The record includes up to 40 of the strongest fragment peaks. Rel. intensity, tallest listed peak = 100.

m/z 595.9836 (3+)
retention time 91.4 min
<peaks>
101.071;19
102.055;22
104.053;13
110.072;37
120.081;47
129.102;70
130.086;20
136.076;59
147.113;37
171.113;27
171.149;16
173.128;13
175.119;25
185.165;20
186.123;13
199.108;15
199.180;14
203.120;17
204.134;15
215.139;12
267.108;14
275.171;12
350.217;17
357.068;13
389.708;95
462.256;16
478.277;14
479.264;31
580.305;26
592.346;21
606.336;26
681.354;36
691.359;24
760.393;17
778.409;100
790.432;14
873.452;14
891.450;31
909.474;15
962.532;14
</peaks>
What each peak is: [(147.113, "y(1)"), (204.134, "y(2)"), (275.171, "y(3)"), (580.305, "y(6)"), (681.354, "y(7)"), (778.409, "y(8)"), (389.708, "y(8) 2+"), (350.217, "b(3)"), (479.264, "b(4)"), (592.346, "b(5)"), (909.474, "b(8)"), (129.102, "y(1)-H2O"), (130.086, "y(1)-NH3"), (186.123, "y(2)-H2O"), (760.393, "y(8)-H2O"), (891.450, "b(8)-H2O"), (185.165, "a(2)"), (171.113, "internal PT-CO"), (199.108, "internal PT"), (267.108, "internal HE"), (102.055, "imm(E)"), (110.072, "imm(H)"), (120.081, "imm(F)")]
Assignment: IVHELN[Deamidated]TTVPTASFAGK (0.99)
Backbone bonds with an ion: 10 of 16
Protein: Protein MIX23 (MIX23, Q4VC31)
Protein positions: 30-46
Species: Homo sapiens
Measured neutral mass: 1784.929 Da

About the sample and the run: Taxonomy: Homo sapiens. CD34+ peripheral blood cells expanded and differentiated to CFU-E, growth-factor deprived, lysed in RIPA buffer; whole-cell lysate digested, fractionated, label-free LC-MS/MS on Q Exactive; proteomic ruler copy numbers. The sample: strain: primary erythroid progenitor (CFU-E) cells; material: whole cell lysate; clinical group: healthy donor; treatment: unstimulated, growth factor deprived; method: label-free LC-MS/MS, Q Exactive. Digestion of the proteins employed trypsin. Fragmentation was carried out by HCD.